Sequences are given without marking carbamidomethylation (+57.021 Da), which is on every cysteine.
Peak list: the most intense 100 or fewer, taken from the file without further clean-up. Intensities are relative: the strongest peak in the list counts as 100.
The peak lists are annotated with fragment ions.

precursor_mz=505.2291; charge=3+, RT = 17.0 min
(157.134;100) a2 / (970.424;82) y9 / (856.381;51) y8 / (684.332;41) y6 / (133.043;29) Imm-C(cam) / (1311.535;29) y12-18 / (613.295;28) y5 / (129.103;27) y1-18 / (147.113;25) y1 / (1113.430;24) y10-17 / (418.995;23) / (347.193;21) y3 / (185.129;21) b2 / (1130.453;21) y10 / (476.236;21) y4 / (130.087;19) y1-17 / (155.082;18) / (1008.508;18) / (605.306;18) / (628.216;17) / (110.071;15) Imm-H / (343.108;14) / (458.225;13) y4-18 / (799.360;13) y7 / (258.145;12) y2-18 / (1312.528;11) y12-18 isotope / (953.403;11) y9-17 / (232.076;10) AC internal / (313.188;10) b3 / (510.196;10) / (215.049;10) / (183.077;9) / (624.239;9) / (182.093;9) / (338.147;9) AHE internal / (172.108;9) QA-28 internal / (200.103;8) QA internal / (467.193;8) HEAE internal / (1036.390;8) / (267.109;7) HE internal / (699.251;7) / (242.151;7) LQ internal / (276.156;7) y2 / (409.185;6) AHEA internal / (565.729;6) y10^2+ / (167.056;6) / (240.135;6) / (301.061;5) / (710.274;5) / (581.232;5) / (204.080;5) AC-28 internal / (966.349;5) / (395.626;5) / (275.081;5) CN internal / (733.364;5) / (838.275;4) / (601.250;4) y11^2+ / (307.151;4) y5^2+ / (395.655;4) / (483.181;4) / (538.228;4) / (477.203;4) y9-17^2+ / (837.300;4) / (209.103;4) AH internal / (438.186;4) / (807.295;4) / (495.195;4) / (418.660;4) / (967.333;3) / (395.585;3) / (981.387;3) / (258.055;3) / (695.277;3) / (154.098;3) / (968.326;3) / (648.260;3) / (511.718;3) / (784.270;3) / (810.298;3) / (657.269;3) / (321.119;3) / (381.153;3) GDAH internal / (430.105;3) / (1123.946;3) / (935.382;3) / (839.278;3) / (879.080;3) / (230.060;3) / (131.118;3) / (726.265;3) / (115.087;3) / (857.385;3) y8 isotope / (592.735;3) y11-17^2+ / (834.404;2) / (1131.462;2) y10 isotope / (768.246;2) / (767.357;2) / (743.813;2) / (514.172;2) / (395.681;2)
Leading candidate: ALQACNGDAHEAEK
Assignment confidence: confident, 99%
Modifications: only the fixed ones | Molecular formula: C60H96N20O24S | Theoretical neutral mass: 1512.6627 Da | Precursor mass error: +1.8 ppm | Explained intensity: 69% | Bonds covered: 12 of 13 | From protein: Elongation factor Ts (tsf, A0A0B7GS02) | Protein positions: 25-38 | Neutral mass: 1512.665 Da | Order taken from the database: A1-L2

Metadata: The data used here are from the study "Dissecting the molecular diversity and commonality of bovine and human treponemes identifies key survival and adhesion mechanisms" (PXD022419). Sample details: organism: Treponema phagedenis; material: cell pellet. Protein digestion was performed with trypsin. Run on Q Exactive.